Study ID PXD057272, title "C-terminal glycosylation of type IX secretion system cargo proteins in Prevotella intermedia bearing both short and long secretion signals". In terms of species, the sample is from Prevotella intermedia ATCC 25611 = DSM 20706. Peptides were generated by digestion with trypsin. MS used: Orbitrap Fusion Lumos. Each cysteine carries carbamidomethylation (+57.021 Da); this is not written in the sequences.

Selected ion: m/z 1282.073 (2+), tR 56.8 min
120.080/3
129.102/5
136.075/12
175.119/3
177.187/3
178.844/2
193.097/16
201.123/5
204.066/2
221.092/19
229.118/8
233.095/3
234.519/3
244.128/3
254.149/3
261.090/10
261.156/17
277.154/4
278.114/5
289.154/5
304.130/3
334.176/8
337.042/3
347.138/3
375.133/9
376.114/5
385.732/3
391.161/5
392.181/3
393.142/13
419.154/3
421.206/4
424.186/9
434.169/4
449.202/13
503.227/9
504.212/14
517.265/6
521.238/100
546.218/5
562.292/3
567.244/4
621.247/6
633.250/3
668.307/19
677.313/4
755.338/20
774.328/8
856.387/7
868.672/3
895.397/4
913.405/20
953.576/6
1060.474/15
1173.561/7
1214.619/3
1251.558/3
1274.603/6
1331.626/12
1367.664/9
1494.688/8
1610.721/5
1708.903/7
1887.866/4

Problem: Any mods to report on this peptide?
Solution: Yep: dioxidation on M20.

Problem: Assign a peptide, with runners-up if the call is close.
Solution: GYLDLDNYDYGTLFGTSFPM[Dioxidation]NK, probability 90%

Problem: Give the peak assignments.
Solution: y2 261.156, y3 424.186, y4 521.238, y5 668.307, y6 755.338, y7 856.387, y8 913.405, y9 1060.474, y10 1173.561, y11 1274.603, y12 1331.626, y13 1494.688, b2 221.092, b3 334.176, b4 449.202, b5 562.292, b6 677.313, y1-H2O 129.102, y2-NH3 244.128, y4-H2O 503.227, y4-NH3 504.212, y8-H2O 895.397, b7-NH3 774.328, a2 193.097, a4 421.206, internal LD-CO 201.123, internal LD 229.118, internal PM[Dioxidation]-CO 233.095, internal PM[Dioxidation] 261.090, internal YL 277.154, internal NY 278.114, internal PM[Dioxidation]N 375.133, internal YLD 392.181, internal DNY 393.142, immonium F 120.080, immonium Y 136.075

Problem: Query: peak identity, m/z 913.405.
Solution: m/z 913.405 represents y8, namely the last 8 residues (GTSFPMNK), charge 1+.

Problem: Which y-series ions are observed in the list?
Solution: y2, y3, y4, y5, y6, y7, y8, y9, y10, y11, y12 and y13.